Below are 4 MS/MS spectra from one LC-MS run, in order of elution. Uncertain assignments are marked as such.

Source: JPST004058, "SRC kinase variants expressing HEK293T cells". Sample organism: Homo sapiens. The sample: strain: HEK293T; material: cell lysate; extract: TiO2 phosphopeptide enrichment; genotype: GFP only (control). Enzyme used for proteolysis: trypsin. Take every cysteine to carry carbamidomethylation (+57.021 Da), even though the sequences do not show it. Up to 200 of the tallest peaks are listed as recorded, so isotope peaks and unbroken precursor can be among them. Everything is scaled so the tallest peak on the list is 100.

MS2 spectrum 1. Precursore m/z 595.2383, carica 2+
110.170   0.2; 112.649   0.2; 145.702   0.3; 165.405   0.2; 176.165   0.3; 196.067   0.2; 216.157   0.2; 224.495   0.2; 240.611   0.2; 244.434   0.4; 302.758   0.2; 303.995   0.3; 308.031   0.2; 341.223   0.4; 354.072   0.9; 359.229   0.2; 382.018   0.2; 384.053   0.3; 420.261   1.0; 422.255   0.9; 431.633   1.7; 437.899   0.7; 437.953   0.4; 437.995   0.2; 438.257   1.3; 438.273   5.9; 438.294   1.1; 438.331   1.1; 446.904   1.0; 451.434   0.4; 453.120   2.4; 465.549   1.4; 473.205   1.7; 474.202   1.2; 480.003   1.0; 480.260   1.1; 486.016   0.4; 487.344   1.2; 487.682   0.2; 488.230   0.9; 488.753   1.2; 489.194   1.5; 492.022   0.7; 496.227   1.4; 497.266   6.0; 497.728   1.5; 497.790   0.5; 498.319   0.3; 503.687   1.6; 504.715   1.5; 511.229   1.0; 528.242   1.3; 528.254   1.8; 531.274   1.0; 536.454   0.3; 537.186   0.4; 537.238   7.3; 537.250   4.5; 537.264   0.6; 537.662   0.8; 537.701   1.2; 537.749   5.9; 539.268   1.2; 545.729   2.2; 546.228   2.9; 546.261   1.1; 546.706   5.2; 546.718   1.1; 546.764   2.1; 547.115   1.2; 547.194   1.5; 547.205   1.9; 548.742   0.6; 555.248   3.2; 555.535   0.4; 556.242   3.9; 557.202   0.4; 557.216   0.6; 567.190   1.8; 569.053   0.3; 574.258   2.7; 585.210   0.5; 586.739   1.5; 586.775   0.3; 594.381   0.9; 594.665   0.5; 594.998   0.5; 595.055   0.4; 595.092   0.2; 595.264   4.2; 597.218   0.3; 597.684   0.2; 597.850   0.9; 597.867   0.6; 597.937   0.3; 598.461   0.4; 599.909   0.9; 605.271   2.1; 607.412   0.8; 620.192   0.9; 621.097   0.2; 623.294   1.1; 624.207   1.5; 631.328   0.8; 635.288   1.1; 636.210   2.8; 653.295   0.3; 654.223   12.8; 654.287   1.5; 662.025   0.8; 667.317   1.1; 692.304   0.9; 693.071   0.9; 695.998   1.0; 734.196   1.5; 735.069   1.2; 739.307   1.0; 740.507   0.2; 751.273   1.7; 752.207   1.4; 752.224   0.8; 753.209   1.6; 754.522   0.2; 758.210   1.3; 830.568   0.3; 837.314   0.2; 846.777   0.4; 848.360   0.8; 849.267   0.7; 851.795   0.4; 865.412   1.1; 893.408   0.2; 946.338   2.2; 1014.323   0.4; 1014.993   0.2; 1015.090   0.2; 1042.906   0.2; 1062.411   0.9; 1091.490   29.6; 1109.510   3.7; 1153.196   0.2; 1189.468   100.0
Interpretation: SRS[Phospho]SSS[Phospho]PPPK
Confidence: possible, 40%
Runners-up: S[Phospho]RSSSS[Phospho]PPPK, unlikely, 20%; SRSS[Phospho]SS[Phospho]PPPK, unlikely, 15%; SRSSS[Phospho]S[Phospho]PPPK, unlikely, 5%
Same sequence; the site is what is uncertain.
Peaks accounted for (best match):
341.22 y(3)
438.27 y(4)
605.27 y(5)
692.30 y(6)
946.34 y(8)
585.21 b(5)
752.21 b(6)
849.27 b(7)
420.26 y(4)-H2O
848.36 y(8)-H3PO4
567.19 b(5)-H2O
654.22 b(6)-H3PO4
734.20 b(6)-H2O
751.27 b(7)-H3PO4
1189.47 precursor

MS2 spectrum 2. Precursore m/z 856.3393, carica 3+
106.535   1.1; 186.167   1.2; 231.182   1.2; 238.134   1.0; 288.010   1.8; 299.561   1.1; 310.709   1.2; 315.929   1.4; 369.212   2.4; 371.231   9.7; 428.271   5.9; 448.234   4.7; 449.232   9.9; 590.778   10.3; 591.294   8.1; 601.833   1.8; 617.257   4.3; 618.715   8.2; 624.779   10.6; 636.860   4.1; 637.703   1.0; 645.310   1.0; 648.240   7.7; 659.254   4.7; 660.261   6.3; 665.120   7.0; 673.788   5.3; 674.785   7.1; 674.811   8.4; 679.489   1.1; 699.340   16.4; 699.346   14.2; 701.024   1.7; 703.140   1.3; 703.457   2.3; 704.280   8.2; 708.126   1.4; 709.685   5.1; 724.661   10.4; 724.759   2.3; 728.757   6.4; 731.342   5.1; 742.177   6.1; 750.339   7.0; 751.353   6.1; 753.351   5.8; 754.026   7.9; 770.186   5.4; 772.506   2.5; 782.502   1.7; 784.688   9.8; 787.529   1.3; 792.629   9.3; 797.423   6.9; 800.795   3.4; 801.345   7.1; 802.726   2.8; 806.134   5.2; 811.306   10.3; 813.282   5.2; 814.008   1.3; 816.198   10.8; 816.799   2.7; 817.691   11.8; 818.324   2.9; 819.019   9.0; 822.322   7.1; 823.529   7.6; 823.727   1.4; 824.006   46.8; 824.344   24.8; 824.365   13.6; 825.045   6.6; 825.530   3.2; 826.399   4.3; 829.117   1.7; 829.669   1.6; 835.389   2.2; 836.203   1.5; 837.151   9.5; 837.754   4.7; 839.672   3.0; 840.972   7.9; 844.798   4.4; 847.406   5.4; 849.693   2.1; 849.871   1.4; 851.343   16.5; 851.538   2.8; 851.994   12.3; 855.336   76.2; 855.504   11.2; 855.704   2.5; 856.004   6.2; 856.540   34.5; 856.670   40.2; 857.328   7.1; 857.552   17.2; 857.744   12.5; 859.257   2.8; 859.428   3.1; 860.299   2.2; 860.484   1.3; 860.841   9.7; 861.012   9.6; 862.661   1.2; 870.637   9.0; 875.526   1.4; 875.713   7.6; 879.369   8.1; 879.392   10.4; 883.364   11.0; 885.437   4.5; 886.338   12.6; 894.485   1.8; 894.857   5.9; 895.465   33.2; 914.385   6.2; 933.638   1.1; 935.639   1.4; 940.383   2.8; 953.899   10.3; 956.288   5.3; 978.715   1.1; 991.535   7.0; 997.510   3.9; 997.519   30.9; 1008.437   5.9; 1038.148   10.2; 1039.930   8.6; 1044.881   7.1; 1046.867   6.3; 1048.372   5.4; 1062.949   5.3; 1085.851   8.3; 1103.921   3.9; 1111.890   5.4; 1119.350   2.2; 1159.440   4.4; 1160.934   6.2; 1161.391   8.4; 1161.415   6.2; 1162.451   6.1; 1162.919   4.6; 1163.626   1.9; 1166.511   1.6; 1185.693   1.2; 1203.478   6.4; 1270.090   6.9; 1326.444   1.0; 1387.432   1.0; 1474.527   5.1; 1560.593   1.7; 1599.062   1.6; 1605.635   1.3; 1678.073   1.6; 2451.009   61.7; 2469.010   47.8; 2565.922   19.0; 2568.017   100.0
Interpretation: RPTETNPVTS[Phospho]NS[Phospho]DEECNETVK
Confidence: possible, 40%
Runners-up: RPTETNPVT[Phospho]SNS[Phospho]DEECNETVK, unlikely, 30%; RPTETNPVT[Phospho]S[Phospho]NSDEECNETVK, unlikely, 20%
Same sequence; the site is what is uncertain.
Peaks accounted for (best match):
750.34 y(6)
879.39 y(7)
1008.44 y(8)
699.34 b(6)
895.47 b(8)
448.23 b(8)²⁺
844.80 b(14)²⁺
1161.42 b(19)²⁺
673.79 b(12)-H3PO4²⁺

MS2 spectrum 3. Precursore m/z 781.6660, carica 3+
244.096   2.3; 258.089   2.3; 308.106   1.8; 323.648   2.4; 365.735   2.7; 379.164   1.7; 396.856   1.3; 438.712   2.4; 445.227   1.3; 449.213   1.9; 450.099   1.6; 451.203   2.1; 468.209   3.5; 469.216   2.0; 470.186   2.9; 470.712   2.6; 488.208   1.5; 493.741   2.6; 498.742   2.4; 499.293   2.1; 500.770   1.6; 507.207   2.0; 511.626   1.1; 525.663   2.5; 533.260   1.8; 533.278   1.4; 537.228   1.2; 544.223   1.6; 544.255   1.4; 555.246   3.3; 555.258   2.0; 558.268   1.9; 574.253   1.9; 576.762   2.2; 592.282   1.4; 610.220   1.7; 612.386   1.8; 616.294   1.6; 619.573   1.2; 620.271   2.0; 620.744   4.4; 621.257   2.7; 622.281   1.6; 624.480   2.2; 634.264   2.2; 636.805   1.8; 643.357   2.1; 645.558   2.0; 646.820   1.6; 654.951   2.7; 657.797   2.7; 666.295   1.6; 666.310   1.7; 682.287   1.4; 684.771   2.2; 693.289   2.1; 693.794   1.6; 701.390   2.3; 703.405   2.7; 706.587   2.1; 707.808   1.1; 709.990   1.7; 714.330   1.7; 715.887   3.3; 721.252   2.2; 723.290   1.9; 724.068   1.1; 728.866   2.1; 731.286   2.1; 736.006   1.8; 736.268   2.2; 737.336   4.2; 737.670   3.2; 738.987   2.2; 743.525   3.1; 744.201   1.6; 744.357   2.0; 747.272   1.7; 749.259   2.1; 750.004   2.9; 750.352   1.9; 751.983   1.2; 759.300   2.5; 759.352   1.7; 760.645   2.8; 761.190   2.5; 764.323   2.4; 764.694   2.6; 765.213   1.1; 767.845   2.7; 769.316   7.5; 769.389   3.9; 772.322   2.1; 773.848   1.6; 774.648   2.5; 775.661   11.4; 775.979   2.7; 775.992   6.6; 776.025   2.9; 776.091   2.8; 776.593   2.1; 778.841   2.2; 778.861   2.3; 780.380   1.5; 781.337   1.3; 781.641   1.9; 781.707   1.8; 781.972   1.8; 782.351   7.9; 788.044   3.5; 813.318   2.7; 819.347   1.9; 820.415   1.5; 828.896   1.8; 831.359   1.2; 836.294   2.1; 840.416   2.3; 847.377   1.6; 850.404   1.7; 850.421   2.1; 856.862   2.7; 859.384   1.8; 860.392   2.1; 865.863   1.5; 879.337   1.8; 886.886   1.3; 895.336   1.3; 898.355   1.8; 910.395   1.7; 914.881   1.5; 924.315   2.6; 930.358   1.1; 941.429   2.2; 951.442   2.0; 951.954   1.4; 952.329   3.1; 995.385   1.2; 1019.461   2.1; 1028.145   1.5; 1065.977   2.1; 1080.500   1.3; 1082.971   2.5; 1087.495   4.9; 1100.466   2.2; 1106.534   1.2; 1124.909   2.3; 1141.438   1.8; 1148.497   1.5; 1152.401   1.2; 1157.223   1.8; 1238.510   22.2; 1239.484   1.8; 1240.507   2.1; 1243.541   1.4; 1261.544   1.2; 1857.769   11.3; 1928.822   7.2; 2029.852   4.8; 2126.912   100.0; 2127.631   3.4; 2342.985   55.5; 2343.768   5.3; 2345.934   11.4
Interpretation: ESPTASKPCFPENESS[Phospho]PSSPK
Confidence: possible, 40%
Runners-up: ESPTASKPCFPENESSPSS[Phospho]PK, unlikely, 25%; ESPTASKPCFPENES[Phospho]SPSSPK, unlikely, 15%; ESPTASKPCFPENESSPS[Phospho]SPK, unlikely, 10%
Same sequence; the site is what is uncertain.
Peaks accounted for (best match):
682.29 y(6)
769.32 y(7)
898.36 y(8)
1141.44 y(10)
1238.51 y(11)
693.29 y(12)²⁺
1857.77 y(16)
1928.82 y(17)
2029.85 y(18)
2126.91 y(19)
666.30 b(12)²⁺
831.36 b(15)²⁺
995.39 y(9)-NH3
684.77 y(12)-NH3²⁺
813.32 y(14)-NH3²⁺
468.21 b(5)-H2O
555.25 b(6)-H2O
470.71 b(9)-H2O²⁺
1087.50 b(10)-H2O
544.26 b(10)-H2O²⁺
657.80 b(12)-NH3²⁺
714.33 b(13)-H2O²⁺
778.84 b(14)-H2O²⁺
865.86 b(16)-H3PO4²⁺
775.66 precursor-H2O³⁺
775.98 precursor-NH3³⁺
2342.99 precursor
258.09 internal PC
308.11 internal CF
470.19 internal PENE
469.22 b(5)-H2O 13C
693.79 y(12)²⁺ 13C
775.99 precursor-H2O³⁺ 13C

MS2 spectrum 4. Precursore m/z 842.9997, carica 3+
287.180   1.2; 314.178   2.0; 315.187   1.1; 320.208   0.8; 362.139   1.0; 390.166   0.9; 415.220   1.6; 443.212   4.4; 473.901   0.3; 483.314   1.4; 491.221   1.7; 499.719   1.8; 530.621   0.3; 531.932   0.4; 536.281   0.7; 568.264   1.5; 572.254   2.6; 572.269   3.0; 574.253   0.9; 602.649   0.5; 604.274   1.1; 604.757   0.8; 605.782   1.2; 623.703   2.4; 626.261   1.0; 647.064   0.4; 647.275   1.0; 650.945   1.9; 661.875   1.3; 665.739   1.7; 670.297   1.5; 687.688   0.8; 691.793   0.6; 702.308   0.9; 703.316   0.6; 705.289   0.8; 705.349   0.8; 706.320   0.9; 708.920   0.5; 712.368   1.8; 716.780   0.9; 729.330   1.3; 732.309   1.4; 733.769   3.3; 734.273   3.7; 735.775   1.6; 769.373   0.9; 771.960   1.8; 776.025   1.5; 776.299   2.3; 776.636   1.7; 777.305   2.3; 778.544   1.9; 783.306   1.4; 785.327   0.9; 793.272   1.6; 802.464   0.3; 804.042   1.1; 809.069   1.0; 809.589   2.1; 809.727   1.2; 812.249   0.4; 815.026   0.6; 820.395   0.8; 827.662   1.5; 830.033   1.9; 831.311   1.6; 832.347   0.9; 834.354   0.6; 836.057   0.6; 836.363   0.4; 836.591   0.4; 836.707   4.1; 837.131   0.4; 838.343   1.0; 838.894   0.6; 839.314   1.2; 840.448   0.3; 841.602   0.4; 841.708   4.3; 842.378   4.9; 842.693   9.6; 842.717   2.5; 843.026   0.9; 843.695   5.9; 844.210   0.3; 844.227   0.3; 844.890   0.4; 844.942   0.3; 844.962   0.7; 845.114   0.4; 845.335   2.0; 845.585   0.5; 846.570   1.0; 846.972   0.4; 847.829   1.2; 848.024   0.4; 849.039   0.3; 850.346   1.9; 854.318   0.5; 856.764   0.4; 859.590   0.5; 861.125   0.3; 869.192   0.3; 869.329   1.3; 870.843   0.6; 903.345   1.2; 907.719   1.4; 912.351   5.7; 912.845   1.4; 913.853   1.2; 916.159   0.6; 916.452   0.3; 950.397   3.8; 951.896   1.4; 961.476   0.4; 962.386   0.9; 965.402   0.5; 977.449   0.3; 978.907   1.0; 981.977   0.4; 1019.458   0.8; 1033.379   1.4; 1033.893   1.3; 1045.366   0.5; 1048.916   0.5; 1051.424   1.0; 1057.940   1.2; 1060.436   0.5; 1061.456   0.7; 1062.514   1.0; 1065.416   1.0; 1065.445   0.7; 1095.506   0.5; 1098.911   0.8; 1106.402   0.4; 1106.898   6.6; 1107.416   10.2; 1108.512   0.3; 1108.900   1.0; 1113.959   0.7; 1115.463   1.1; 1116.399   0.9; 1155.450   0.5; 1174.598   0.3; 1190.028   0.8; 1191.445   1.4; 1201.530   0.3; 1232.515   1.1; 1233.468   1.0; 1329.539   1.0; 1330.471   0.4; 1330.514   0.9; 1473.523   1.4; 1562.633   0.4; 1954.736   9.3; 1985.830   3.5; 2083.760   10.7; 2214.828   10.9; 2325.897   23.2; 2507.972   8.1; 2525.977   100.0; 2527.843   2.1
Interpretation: AELEEMEEVHPS[Phospho]DEEEEDATK at M+1
Confidence: probable, 90%
Monoisotopic mass: 2524.9677 Da
Peaks accounted for:
950.40 y(8)
1065.42 y(9)
733.77 y(12)²⁺
783.31 y(13)²⁺
847.83 y(14)²⁺
912.35 y(15)²⁺
1954.74 y(16)
2083.76 y(17)
1106.90 y(18)²⁺
2325.90 y(19)
443.21 b(4)
572.25 b(5)
832.35 b(7)
1060.44 b(9)
839.31 y(14)-NH3²⁺
903.35 y(15)-H2O²⁺
1985.83 y(17)-H3PO4
1033.38 y(17)-H2O²⁺
1033.89 y(17)-NH3²⁺
1057.94 y(18)-H3PO4²⁺
415.22 a(4)
2525.98 precursor
734.27 y(12)²⁺ 13C
912.85 y(15)²⁺ 13C